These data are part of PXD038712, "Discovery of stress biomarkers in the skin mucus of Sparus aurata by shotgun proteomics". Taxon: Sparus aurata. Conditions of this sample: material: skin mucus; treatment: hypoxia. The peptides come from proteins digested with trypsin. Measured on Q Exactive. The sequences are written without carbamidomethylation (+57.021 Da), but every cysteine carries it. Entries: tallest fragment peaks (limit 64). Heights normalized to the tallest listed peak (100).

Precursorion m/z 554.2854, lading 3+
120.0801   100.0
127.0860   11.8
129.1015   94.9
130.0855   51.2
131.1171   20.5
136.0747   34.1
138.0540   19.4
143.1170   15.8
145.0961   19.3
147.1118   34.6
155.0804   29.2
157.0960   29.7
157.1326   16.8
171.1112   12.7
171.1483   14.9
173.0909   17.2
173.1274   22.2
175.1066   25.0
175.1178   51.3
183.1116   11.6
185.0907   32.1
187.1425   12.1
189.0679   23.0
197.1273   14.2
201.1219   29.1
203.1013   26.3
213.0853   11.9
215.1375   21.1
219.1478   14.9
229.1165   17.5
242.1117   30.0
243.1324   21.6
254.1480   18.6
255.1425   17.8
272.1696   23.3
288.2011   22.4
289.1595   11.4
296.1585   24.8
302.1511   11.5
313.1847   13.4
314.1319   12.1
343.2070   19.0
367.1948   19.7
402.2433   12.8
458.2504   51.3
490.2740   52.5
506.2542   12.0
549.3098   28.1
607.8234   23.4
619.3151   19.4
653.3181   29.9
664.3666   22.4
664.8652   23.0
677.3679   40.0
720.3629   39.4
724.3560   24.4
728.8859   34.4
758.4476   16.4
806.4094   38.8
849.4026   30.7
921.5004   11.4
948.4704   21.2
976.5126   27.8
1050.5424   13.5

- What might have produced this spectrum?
  ATSISPGVVETEFAPR [0.90]

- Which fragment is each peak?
  120.0801 immonium F
490.2740 y4
175.1178 y1
720.3629 y6
849.4026 y7
242.1117 b3-H2O
155.0804 b2-H2O
272.1696 y2
948.4704 y8
619.3151 y5
145.0961 a2
343.2070 y3
254.1480 PGV internal
255.1425 y2-NH3
173.0909 b2
Probable co-eluting peptide: MGLEQFINR, charge 2, m/z 554.28; its peaks: b2 189.0679, y2 289.1595, b3 302.1511, y3 402.2433, y4 549.3098, y5 677.3679, y6 806.4094, y8 976.5126